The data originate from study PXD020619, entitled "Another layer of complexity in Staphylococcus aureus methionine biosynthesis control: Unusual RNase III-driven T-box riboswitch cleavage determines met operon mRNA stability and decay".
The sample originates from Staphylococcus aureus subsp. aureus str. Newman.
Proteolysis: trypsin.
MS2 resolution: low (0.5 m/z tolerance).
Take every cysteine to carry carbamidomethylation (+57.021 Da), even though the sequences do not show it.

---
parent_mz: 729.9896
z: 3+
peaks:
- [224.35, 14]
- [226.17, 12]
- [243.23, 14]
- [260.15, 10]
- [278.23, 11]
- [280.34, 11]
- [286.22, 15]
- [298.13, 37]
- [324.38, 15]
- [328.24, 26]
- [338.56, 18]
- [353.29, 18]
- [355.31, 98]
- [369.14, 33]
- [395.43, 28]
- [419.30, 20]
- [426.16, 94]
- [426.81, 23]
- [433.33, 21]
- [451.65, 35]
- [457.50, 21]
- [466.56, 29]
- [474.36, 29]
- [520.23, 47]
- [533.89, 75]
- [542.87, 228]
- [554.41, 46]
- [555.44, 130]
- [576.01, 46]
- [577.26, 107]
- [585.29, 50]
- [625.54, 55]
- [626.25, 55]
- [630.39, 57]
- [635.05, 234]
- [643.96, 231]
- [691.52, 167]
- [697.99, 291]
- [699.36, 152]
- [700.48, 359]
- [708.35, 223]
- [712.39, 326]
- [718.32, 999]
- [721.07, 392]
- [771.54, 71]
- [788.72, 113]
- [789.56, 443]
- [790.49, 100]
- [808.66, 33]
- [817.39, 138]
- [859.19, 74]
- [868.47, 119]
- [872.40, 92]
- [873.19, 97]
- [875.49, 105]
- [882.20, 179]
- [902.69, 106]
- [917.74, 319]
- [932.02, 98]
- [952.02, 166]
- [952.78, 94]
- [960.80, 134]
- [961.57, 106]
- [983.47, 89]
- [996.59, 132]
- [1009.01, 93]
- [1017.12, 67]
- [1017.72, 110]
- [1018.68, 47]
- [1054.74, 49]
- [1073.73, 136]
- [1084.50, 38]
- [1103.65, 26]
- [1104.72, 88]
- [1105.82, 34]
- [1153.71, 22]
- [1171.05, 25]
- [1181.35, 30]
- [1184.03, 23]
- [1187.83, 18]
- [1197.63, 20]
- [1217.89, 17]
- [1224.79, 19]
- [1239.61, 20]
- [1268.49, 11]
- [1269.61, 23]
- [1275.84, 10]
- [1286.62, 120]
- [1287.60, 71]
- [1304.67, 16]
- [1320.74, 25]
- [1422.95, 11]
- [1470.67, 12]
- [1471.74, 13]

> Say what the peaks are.
y3+ +SLK(+8.01) at 355.31, y5+ +EA at 555.44, y6+ +Y at 718.32, y7+ +A at 789.56, y8+ +L at 902.69, y10+ +SD at 1104.72, y12+ +DT at 1320.74, b7+ at 868.47, b8+ +D at 983.47, b9+ +T at 1084.50, b9++ at 542.87, b11+ +SD at 1286.62, b11++ at 643.96, b12++ +L at 700.48, b13+ +A at 1470.67, b14++ +Y at 817.39, b15++ +E at 882.20, b16++ +A at 917.74, y7-H2O+ at 771.54, y18-H2O++ at 1017.12, b9-H2O++ at 533.89, b10-H2O++ at 577.26, b11-NH3+ at 1269.61, b11-H2O++ at 635.05, b12-H2O++ at 691.52, b15-H2O++ at 873.19, b17-H2O++ at 952.02, a6+ at 712.39, y9+ or b18++ at 1017.72, y7+ M+1 at 790.49, y10+ M+1 at 1105.82, b11+ M+1 at 1287.60, b13+ M+1 at 1471.74

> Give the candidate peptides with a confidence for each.
HWADDDQDTSDLAYEASLK(+8.01), 99%

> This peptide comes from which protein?
Beta-ketoacyl-[acyl-carrier-protein] synthase III (fabH, A6QFJ3), residues 43 to 61.

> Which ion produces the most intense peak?
That's y6+ at m/z 718.32, in other words the last 6 residues (YEASLK), charge 1+.